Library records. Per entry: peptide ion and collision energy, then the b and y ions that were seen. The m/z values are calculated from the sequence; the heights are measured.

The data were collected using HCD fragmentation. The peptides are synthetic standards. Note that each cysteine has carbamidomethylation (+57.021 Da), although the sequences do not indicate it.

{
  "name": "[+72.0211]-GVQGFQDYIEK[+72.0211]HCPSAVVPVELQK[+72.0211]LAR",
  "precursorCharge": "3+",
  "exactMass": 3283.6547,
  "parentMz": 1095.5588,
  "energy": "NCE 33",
  "mz_array": [175.119, 229.118, 246.156, 357.177, 359.240, 414.198, 559.356, 561.267, 563.335, 687.415, 689.325, 800.499, 804.352, 929.541, 967.416, 1028.610, 1080.500, 1125.663, 1224.731, 1323.799, 1394.837, 1546.717, 1578.921],
  "intensity_array": [10, 17, 3, 15, 2, 39, 3, 11, 11, 6, 1, 8, 5, 13, 3, 3, 5, 100, 20, 8, 3, 2, 14],
  "annotation": ["y1", "b2", "y2", "b3", "y3", "b4", "y4", "b5", "y9++", "y5", "b6", "y6", "b7", "y7", "b8", "y8", "b9", "y9", "y10", "y11", "y12", "b12", "y14"]
}

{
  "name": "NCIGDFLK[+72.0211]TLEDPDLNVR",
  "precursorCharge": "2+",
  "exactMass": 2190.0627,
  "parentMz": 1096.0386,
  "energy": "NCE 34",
  "mz_array": [175.119, 274.187, 388.165, 388.230, 445.186, 501.314, 713.394, 828.421, 957.464, 1070.548, 1171.595, 1371.711, 1484.796, 1631.864, 1746.891, 1803.912],
  "intensity_array": [13, 2, 2, 4, 9, 30, 100, 9, 12, 10, 24, 16, 7, 3, 1, 5],
  "annotation": ["y1", "y2", "b3", "y3", "b4", "y4", "y6", "y7", "y8", "y9", "y10", "y11", "y12", "y13", "y14", "y15"]
}

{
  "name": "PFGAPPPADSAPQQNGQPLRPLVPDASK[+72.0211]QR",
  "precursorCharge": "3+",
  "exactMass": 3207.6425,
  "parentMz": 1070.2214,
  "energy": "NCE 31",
  "mz_array": [175.119, 245.128, 302.150, 303.178, 373.187, 470.240, 567.293, 661.363, 669.878, 735.382, 774.946, 838.976, 850.409, 873.442, 1052.567, 1101.093, 1136.611, 1180.127, 1182.648, 1237.641, 1273.160, 1274.651, 1321.686, 1353.685, 1370.212, 1418.739, 1482.768, 1532.713],
  "intensity_array": [7, 10, 36, 1, 52, 34, 5, 19, 1, 1, 8, 1, 2, 1, 5, 23, 15, 18, 2, 1, 1, 2, 11, 3, 49, 100, 35, 2],
  "annotation": ["y1", "b2", "b3", "y2", "b4", "b5", "b6", "y5", "y11++", "b8", "y13++", "y14++", "b9", "y7", "y18++", "y19++", "y20++", "y21++", "y10", "y22++", "y23++", "b25++", "y24++", "b27++", "y25++", "y26++", "y28++", "b16"]
}

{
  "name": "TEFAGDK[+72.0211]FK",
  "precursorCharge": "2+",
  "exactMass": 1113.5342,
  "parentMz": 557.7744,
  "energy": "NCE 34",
  "mz_array": [147.113, 231.098, 294.181, 378.166, 494.297, 609.324, 666.346, 737.383, 884.451, 1013.494],
  "intensity_array": [18, 91, 15, 12, 23, 8, 65, 70, 100, 3],
  "annotation": ["y1", "b2", "y2", "b3", "y3", "y4", "y5", "y6", "y7", "y8"]
}

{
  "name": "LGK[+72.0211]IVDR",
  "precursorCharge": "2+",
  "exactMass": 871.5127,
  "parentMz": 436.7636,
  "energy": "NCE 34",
  "mz_array": [171.113, 175.119, 290.146, 351.711, 371.229, 389.214, 502.298, 702.414, 759.436],
  "intensity_array": [8, 79, 12, 7, 33, 43, 68, 26, 100],
  "annotation": ["b2", "y1", "y2", "y5++", "b3", "y3", "y4", "y5", "y6"]
}

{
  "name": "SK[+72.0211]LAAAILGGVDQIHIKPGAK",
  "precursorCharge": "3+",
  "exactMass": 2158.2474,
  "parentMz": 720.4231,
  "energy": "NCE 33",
  "mz_array": [147.113, 201.123, 218.150, 272.160, 275.171, 288.155, 372.224, 375.735, 401.239, 472.277, 496.306, 500.319, 527.319, 543.314, 553.819, 603.354, 613.403, 614.351, 631.864, 660.375, 716.917, 727.435, 750.462, 773.459, 808.978, 844.496, 863.546, 880.015, 936.557, 991.605, 1106.632, 1205.700, 1262.722, 1319.743, 1432.827, 1545.911],
  "intensity_array": [7, 6, 3, 1, 4, 100, 65, 2, 49, 13, 2, 30, 2, 7, 7, 2, 12, 8, 9, 37, 38, 4, 29, 21, 18, 21, 8, 19, 17, 8, 19, 4, 12, 48, 25, 2],
  "annotation": ["y1", "b3++", "y2", "b5++", "y3", "b2", "y4", "y7++", "b3", "b4", "y9++", "y5", "b11++", "b5", "y10++", "y11++", "y6", "b6", "y12++", "y13++", "y14++", "b7", "y7", "y15++", "y16++", "y17++", "y8", "y18++", "y19++", "y9", "y10", "y11", "y12", "y13", "y14", "y15"]
}

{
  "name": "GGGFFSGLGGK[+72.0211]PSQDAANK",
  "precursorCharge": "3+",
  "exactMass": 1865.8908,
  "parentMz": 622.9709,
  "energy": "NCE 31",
  "mz_array": [115.050, 131.081, 147.113, 172.072, 261.156, 319.140, 332.193, 367.177, 403.230, 415.704, 466.208, 515.762, 518.257, 519.256, 553.241, 610.262, 629.325, 675.328, 723.346, 733.348, 774.886, 780.367, 830.400, 837.389, 848.420, 905.442, 1037.505, 1144.559, 1401.697],
  "intensity_array": [7, 8, 54, 10, 38, 16, 6, 8, 24, 42, 11, 6, 12, 21, 11, 3, 6, 7, 11, 13, 3, 8, 100, 5, 12, 2, 1, 12, 2],
  "annotation": ["b2", "y2++", "y1", "b3", "y2", "b4", "y3", "y7++", "y4", "y8++", "b5", "y9++", "y5", "b11++", "b6", "b7", "y12++", "b14++", "b8", "y7", "y15++", "b9", "y8", "b10", "y16++", "y18++", "b11", "y11", "y14"]
}

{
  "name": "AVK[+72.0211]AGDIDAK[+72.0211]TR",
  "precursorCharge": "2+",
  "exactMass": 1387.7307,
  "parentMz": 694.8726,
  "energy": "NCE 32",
  "mz_array": [171.113, 175.119, 276.167, 371.229, 388.219, 442.266, 457.235, 476.283, 547.320, 557.293, 609.820, 662.347, 775.431, 842.425, 890.458, 947.479, 1018.516, 1218.632],
  "intensity_array": [10, 100, 23, 48, 2, 4, 1, 3, 21, 3, 5, 20, 21, 1, 14, 84, 65, 10],
  "annotation": ["b2", "y1", "y2", "b3", "y6++", "b4", "b9++", "y3", "y4", "b10++", "y10++", "y5", "y6", "b8", "y7", "y8", "y9", "y10"]
}

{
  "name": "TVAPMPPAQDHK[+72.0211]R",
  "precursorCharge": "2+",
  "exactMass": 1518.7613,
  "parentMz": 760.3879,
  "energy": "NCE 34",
  "mz_array": [175.119, 201.123, 272.160, 369.213, 462.238, 510.765, 512.294, 576.285, 624.811, 627.321, 660.330, 826.417, 923.469, 1020.522, 1151.563, 1248.615, 1319.652],
  "intensity_array": [8, 16, 4, 5, 12, 100, 10, 2, 2, 2, 4, 3, 21, 46, 6, 20, 4],
  "annotation": ["y1", "b2", "b3", "b4", "y7++", "y8++", "y3", "y9++", "y10++", "y4", "y11++", "y6", "y7", "y8", "y9", "y10", "y11"]
}

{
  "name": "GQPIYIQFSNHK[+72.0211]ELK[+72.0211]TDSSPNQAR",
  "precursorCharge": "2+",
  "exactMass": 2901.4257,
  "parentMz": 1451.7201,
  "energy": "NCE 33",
  "mz_array": [175.119, 186.087, 283.140, 374.215, 559.287, 585.310, 759.374, 964.499, 975.449, 1175.565, 1288.649, 1417.692, 1617.808],
  "intensity_array": [54, 41, 36, 64, 46, 45, 100, 20, 29, 84, 25, 37, 30],
  "annotation": ["y1", "b2", "b3", "y3", "b5", "y5", "y7", "b15++", "y9", "y10", "y11", "y12", "y13"]
}

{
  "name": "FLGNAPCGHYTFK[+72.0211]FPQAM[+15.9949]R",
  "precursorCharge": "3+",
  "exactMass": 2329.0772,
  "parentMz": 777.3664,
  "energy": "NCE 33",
  "mz_array": [175.119, 261.129, 261.160, 309.655, 318.181, 477.716, 503.261, 618.303, 765.371, 965.487, 1112.556, 1213.603, 1376.667],
  "intensity_array": [100, 48, 79, 21, 15, 13, 99, 78, 52, 18, 23, 47, 26],
  "annotation": ["y1", "y4++", "b2", "y5++", "b3", "b9++", "b5", "y5", "y6", "y7", "y8", "y9", "y10"]
}